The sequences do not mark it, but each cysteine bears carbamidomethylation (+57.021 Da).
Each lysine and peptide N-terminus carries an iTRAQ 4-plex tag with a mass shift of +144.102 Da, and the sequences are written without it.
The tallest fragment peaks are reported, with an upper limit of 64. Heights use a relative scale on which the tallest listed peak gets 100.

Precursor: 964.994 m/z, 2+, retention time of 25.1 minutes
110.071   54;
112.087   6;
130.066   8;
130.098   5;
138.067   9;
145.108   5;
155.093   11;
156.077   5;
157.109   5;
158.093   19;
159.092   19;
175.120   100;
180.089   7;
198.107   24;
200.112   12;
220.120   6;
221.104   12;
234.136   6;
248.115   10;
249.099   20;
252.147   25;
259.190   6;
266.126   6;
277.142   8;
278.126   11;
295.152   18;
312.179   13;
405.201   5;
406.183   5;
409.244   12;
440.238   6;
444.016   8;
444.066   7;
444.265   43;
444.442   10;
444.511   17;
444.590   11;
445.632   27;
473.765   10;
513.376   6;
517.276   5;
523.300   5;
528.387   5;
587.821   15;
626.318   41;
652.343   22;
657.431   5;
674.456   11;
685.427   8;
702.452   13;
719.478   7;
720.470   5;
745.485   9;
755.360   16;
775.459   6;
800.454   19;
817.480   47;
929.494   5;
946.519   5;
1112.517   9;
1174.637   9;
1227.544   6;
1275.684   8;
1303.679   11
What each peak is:
175.12  y1 +R
312.18  y2 +H
440.24  y3 +Q
626.32  y4 +W
755.36  y5 +E
1112.52  y8 +EVE
1227.54  y9 +D
702.45  b3 +RKE
817.48  b4 +D
946.52  b5 +E
523.30  b6++ +V
1174.64  b7 +E
587.82  b7++
1303.68  b8 +E
652.34  b8++
157.11  y1-H2O
158.09  y1-NH3
295.15  y2-NH3
685.43  b3-NH3
800.45  b4-NH3
929.49  b5-NH3
674.46  a3
1275.68  a8
266.13  internal-QH
517.28  internal-KED
110.07  imm H
112.09  imm R-NH3
159.09  imm W
Proposed peptide: RKEDEVEEWQHR
P(correct): 0.99
Monoisotopic mass: 1927.9744 Da
Share of listed intensity explained: 56%
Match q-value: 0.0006
Source protein: Ezrin (EZR, P15311)
Protein positions: 437-448
Protein's organism: Homo sapiens
Precursor neutral mass: 1927.973 Da
Order taken from the database: R1-E3

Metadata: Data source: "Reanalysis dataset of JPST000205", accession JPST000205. Sample source (organism): Homo sapiens. The sample: strain: HCT116; material: cells; health: colorectal cancer; itraq mix: metastatic clone (116, 117) vs non-metastatic parent clone (114, 115). Digestion of the proteins employed trypsin. What were the spectra measured on? LTQ Orbitrap Velos.